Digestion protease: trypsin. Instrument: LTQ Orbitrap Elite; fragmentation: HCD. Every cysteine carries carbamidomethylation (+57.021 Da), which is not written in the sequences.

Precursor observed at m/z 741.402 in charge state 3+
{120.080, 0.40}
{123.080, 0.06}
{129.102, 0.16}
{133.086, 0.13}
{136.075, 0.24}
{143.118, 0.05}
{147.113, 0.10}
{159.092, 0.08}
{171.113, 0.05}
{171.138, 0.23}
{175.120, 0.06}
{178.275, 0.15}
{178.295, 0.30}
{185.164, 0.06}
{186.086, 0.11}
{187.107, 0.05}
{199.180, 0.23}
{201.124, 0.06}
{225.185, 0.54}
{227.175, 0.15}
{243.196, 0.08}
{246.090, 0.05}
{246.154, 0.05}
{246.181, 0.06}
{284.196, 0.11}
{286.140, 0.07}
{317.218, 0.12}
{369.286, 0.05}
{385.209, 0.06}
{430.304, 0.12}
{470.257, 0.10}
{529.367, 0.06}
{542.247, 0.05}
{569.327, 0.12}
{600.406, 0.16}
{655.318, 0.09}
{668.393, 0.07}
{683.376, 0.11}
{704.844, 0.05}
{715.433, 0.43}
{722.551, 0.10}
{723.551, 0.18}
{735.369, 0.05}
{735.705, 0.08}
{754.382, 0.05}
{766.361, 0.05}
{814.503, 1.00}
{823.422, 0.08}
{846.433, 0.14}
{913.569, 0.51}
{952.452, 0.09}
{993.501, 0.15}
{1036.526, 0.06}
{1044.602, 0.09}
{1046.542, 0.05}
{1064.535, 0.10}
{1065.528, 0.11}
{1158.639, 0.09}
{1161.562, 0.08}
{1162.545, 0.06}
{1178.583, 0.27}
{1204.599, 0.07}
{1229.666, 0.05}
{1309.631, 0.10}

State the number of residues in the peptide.
Residues: 21.

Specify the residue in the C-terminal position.
Lysine, K.

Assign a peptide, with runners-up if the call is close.
IIGINGDYFANMVVDAVLAVK (99%)

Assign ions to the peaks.
y8 814.50
y9 913.57
y7 715.43
Imm-F 120.08
b11 1178.58
Imm-Y 136.08
a2 199.18
y1-H2O 129.10
y6 600.41
b9 993.50
b2 227.18
b8 846.43
y3 317.22
y4 430.30
b7 683.38
b3 284.20
internal AN 186.09
y1 147.11
b10 1064.54
b12 1309.63
y10 1044.60
b11-NH3 1161.56
internal VDA 286.14
y2 246.18
y5 529.37
internal VVDA 385.21
internal IG 171.11
internal NM 246.09
internal IG-CO 143.12

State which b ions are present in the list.
b2, b3, b7, b8, b9, b10, b11 and b12.

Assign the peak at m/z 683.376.
Assignment for m/z 683.376: b7, i.e. the first 7 residues (IIGINGD), charge 1+.

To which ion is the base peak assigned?
The ion observed at m/z 814.503 is y8. It represents the last 8 residues (VDAVLAVK), charge 1+.

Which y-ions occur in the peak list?
y1, y2, y3, y4, y5, y6, y7, y8, y9 and y10.